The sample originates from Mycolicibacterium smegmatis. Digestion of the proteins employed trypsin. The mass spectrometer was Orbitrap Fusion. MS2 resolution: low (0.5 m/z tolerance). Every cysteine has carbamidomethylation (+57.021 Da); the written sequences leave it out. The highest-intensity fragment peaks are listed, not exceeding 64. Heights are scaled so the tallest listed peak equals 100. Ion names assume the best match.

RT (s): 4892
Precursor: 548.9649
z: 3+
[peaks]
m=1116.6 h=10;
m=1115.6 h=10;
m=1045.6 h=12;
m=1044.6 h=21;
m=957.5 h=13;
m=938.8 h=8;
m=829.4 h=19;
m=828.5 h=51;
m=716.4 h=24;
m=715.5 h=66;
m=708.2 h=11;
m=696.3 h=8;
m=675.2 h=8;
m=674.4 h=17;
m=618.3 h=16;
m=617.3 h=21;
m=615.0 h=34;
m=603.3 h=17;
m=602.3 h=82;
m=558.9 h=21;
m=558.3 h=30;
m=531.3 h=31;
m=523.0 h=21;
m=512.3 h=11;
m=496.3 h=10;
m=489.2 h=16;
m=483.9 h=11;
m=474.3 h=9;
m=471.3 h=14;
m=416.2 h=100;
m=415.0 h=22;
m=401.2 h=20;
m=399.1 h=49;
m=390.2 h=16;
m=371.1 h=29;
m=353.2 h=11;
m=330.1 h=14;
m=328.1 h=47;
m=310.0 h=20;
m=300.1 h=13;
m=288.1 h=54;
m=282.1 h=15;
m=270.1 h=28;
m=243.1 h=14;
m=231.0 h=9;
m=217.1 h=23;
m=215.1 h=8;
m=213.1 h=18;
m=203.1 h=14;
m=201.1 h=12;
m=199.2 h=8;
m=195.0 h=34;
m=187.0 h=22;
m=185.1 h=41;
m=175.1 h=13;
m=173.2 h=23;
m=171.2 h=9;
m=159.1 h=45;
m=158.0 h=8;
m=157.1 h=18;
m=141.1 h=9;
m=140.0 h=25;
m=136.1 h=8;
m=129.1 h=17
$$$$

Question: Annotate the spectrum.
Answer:
mz,ion
129.1,y1-18
203.1,a2
213.1,b2-18
231.0,b2
328.1,b3-18
399.1,b4-18
415.0,y7^2+
416.2,y3
512.3,b5-18
523.0,y9^2+
531.3,y4
602.3,y5
603.3,y5 isotope
615.0,y11^2+
715.5,y6
716.4,y6 isotope
828.5,y7
829.4,y7 isotope
957.5,y8
1044.6,y9
1045.6,y9 isotope
1115.6,y10

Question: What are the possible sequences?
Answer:
- ETDALASELIADIRK	99%

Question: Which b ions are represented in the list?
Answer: b2.